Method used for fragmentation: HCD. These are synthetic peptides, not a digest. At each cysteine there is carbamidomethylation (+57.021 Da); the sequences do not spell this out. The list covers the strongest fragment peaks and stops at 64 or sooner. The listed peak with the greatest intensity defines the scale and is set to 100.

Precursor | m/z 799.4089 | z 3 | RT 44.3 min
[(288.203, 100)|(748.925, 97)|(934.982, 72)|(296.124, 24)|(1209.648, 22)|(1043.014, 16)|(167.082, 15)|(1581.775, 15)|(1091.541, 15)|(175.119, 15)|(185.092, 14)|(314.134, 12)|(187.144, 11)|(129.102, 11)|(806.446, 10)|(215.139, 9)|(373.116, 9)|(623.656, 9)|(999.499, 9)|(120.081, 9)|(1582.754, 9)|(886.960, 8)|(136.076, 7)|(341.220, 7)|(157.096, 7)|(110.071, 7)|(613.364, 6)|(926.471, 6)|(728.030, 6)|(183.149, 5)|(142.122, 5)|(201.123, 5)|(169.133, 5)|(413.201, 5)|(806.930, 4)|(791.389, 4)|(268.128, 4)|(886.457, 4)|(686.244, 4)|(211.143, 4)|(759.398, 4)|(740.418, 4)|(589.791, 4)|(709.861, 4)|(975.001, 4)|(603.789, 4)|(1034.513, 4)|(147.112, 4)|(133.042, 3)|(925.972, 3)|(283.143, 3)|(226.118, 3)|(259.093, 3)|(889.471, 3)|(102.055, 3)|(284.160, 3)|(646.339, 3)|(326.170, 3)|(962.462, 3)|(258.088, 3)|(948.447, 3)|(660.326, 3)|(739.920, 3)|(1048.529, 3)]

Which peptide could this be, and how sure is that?
LTPSEPCDPLSSTLREPLDIR
Estimated confidence: 0.99

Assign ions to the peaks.
175.119 → y1
288.203 → y2
613.364 → y5
748.925 → y13++
806.446 → y14++
886.457 → y15++
934.982 → y16++
999.499 → y17++
1043.014 → y18++
1091.541 → y19++
728.030 → y19+++
215.139 → b2
739.920 → y13-H2O++
740.418 → y13-NH3++
925.972 → y16-H2O++
926.471 → y16-NH3++
1034.513 → y18-NH3++
187.144 → a2
157.096 → internal PS-CO
167.082 → internal PS-H2O
183.149 → internal PL-CO
185.092 → internal PS
201.123 → internal LS
211.143 → internal PL
296.124 → internal PSE-H2O
314.134 → internal PSE
326.170 → internal DPL
373.116 → internal PCD
413.201 → internal DPLS
686.244 → internal PSEPCD
102.055 → imm E
133.042 → imm C(cam)
886.960 → y15++ isotope